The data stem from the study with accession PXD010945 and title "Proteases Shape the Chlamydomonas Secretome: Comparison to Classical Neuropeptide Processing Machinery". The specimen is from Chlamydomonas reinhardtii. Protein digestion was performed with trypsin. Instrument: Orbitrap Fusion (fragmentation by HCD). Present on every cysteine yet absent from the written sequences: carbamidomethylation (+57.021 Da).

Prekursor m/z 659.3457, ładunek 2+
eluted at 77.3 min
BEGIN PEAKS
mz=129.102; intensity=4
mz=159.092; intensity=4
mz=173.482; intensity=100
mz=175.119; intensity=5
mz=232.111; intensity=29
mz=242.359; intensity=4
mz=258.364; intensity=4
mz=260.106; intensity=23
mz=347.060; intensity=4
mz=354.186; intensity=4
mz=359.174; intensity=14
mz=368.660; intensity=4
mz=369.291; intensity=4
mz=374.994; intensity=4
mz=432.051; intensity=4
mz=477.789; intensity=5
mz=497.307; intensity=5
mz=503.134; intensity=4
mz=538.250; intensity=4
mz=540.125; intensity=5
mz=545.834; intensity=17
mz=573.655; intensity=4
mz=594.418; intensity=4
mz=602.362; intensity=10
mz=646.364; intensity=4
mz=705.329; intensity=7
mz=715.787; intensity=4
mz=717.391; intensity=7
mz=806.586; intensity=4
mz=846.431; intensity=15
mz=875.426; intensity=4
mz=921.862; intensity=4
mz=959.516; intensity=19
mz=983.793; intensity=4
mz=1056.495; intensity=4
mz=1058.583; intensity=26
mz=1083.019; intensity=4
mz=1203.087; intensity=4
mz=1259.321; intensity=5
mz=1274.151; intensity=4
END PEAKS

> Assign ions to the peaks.
ion	m/z
y1 +R	175.119
y6	602.362
y7 +D	717.391
y8 +E	846.431
y9 +I	959.516
y10 +V	1058.583
b2 +CV	260.106
b3 +V	359.174
a2	232.111

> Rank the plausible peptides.
CVVIEDSGIGLR (prob. 99%)

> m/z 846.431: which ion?
The identity of the m/z 846.431 peak is y8: the last 8 residues (EDSGIGLR), charge 1+.

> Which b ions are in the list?
b2 and b3.